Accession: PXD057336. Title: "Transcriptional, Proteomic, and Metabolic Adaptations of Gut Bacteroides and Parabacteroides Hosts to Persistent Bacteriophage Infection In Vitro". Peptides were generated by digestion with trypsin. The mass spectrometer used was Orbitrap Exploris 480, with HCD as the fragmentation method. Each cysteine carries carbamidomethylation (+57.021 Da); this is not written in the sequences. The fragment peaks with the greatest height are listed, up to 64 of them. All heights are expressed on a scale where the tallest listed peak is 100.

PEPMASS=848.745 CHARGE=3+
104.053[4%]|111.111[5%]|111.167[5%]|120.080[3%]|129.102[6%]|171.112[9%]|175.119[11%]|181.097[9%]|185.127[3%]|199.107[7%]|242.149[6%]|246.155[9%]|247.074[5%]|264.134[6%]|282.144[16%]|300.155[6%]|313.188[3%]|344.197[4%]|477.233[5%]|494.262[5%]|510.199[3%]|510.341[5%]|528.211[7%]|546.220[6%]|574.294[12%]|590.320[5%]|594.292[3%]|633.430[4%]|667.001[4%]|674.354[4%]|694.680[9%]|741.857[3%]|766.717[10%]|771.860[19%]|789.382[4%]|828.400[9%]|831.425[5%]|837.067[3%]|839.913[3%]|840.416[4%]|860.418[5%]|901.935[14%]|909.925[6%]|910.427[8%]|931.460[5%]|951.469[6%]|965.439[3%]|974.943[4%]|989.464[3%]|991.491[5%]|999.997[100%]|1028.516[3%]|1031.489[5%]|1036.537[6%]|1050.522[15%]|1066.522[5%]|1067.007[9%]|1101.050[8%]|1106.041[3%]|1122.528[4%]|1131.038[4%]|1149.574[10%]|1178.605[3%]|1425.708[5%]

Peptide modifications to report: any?
None.

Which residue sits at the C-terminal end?
Arginine (R)

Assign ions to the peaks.
y1 (175.119); y5 (574.294); y10 2+ (594.292); y13 2+ (771.860); y14 2+ (828.400); y15 2+ (901.935); y16 2+ (951.469); y17 2+ (999.997); y18 2+ (1050.522); y19 2+ (1101.050); y20 2+ (1149.574); y20 3+ (766.717); b2 (247.074); b5 (546.220); y17-NH3 2+ (991.491); b5-H2O (528.211); internal PT-H2O (181.097); internal PT (199.107); internal PTT-H2O (282.144); internal PTT (300.155); internal PVF (344.197); imm. M (104.053); imm. F (120.080)

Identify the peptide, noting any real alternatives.
#1 MDPTTPVFIPEEERVNDGINDR (prob. 90%)
Likely co-fragmented peptide: VALQAIEPIKQACMEADNASLNR (3+, m/z 848.09): b2 (171.112); y6 (674.354); y7 (789.382); y8 (860.418); y9 (989.464)